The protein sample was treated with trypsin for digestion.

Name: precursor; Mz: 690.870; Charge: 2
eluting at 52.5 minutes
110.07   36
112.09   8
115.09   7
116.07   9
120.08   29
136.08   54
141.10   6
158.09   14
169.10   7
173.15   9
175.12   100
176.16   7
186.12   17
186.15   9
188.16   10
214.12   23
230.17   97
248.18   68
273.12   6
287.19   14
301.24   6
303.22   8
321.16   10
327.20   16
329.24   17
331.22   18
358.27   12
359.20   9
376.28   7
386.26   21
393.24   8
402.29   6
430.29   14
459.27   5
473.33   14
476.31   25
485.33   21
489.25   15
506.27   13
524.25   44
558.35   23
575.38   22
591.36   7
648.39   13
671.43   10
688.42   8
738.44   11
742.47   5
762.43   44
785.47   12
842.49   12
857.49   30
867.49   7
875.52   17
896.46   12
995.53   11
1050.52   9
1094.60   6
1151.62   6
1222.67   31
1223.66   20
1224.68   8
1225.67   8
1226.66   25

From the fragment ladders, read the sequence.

Neutral mass 1379.725 Da (precursor m/z 690.870, 2+).

From the C-terminus, the y series, with water plus one proton (19.018) as its origin:
y1 175.12: +156.10 = R
y? 524.25: +349.13 = possibly W + Y
y? 1050.52: +526.27 = a stretch of undetermined residues
How far from the last y ion to MH+? 330.21 = T with the terminal +229.16

b series, read from the N-terminus, starting from a proton (1.007):
b1 331.22: +330.21 = T with the terminal +229.16
b2 430.29: +99.07 = V
b3 558.35: +128.06 = Q
b4 671.43: +113.08 = L/I
b5 742.47: +71.04 = A
b6 857.49: +115.02 = D

These steps get as far as [TMT6plex]-TVQLAD(349.13 Da)R, leaving the gaps open. I and L are not distinguished.

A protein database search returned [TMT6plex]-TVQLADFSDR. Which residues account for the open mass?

- FSD: calculated 349.127, observed 349.13
Peptide mass: 1379.725 Da (calculated).

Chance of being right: 99%
Peak labels:
imm. R-17	112.09
imm. F	120.08
y1-17	158.09
y1	175.12
tag ion	230.17
y2-17	273.12
a1	303.22
b1	331.22
a2	402.29
b2	430.29
y4	524.25
b3	558.35
b4	671.43
b5	742.47
b6	857.49
y9	1050.52
Apparently also in the isolation window: [TMT6plex]-GVVYNLPAYR [z=2] - b2 386.26, b3 485.33, y4 506.27, b4 648.39, b5 762.43, b6 875.52, y7 896.46, y8 995.53, y9 1094.60